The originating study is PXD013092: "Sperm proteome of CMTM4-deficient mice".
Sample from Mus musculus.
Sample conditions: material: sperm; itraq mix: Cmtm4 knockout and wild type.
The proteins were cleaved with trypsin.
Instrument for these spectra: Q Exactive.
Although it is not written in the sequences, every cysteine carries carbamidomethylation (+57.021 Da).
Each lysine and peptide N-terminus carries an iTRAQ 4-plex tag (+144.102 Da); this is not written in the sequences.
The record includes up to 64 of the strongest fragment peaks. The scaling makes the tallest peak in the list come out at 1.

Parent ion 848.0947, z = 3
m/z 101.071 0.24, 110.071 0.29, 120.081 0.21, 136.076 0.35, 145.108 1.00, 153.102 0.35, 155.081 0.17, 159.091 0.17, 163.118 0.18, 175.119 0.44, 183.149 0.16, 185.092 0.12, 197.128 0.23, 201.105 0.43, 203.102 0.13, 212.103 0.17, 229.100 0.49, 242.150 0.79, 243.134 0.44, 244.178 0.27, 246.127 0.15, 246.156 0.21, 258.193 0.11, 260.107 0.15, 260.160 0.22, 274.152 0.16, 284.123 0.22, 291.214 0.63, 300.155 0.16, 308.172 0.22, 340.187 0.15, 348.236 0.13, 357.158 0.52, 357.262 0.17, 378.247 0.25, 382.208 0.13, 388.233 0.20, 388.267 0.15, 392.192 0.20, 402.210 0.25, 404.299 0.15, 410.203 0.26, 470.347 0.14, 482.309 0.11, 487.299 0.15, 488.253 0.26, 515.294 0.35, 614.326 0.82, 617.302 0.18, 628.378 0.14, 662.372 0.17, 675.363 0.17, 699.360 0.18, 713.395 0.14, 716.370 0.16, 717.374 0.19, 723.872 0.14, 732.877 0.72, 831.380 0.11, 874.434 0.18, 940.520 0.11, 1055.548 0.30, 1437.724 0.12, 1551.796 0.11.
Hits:
1. YPPGGTPLEVNKDDPGEPMQL (high)
PTMs: only the fixed ones | Chemical formula: C107[13C]6H176N26[15N]2O36S | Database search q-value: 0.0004 | Protein: Isoform Polluks of Mitochondrial sheath formation-associated protein (Misfa, Q8C5Y2-2) | Residues: 20-40 | Species: Mus musculus | Observed mass: 2541.262 Da
Assigned peaks: 145.108 tag ion, 242.150 y2-H2O, 243.134 y2-NH3, 136.076 immonium Y, 488.253 y4, 101.071 immonium Q, 260.160 y2, 308.172 b1, 717.374 b6, 699.360 b6-H2O